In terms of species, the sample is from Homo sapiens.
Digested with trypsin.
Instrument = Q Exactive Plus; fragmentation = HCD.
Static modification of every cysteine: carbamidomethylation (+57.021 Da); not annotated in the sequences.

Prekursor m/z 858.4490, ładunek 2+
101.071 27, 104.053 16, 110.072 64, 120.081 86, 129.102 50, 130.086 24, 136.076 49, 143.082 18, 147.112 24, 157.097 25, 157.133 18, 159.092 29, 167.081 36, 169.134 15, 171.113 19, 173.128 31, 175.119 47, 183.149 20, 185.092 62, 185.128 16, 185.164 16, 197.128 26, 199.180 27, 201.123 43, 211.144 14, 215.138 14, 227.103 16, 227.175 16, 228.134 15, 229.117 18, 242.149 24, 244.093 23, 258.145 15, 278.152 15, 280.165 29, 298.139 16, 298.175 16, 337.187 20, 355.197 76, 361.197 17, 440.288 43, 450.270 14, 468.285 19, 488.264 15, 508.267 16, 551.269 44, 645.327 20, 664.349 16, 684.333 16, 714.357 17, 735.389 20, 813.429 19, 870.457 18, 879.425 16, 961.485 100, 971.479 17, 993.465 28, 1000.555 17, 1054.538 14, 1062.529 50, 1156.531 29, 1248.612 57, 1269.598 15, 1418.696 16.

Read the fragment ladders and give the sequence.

Converting the precursor at m/z 858.4490 (2+) to neutral mass gives 1714.883 Da.

y series, read from the C-terminus, beginning at water plus a proton (19.018):
y1 147.112: +128.094 = K
y2 278.152: +131.040 = M
y4 551.269: +273.117 = a gap (could be C(+57.02) + L/I, or S + W, in either order)
y5 664.349: +113.080 = L/I
y6 735.389: +71.040 = A
y8 961.485: +226.096 = a gap (could be E + P, in either order)
y9 1062.529: +101.044 = T
y10 1248.612: +186.083 = W
Delta (MH+ - last y): 467.28 = unidentified residues

b ladder from the N-terminus, baseline proton = 1.007:
b2 185.092: +184.085 = a gap (could be P + S, in either order)
b3 298.175: +113.083 = L/I
b4 355.197: +57.022 = G
b5 468.285: +113.088 = L/I

From these steps alone: <gap 184.085>LGLWT<gap 226.096>AL<gap 273.117>MK. I and L are not distinguished.

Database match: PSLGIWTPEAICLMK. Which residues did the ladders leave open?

The gap of 184.085 is PS, calculated 184.085.
The gap of 226.096 is PE, calculated 226.095.
The gap of 273.117 is C(+57.02)L, calculated 273.115.
Total: 1714.879 Da calculated, 1714.883 Da from the precursor.

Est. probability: 0.99
Peaks accounted for: imm M = 104.05; y1-H2O = 129.10; y1-NH3 = 130.09; y1 = 147.11; a2 = 157.10; AI-CO internal = 157.13; imm W = 159.09; b2-H2O = 167.08; LG internal = 171.11; SL-CO internal = 173.13; b2 = 185.09; AI internal = 185.13; SL internal = 201.12; PE internal = 227.10; SLG internal = 258.15; y2 = 278.15; b3-H2O = 280.17; PEA internal = 298.14; b3 = 298.18; b4-H2O = 337.19; b4 = 355.20; a5 = 440.29; b5-H2O = 450.27; b5 = 468.29; y4 = 551.27; y5 = 664.35; PEAICL internal = 684.33; y6 = 735.39; y8 = 961.49; y9 = 1062.53; y10 = 1248.61; y12 = 1418.70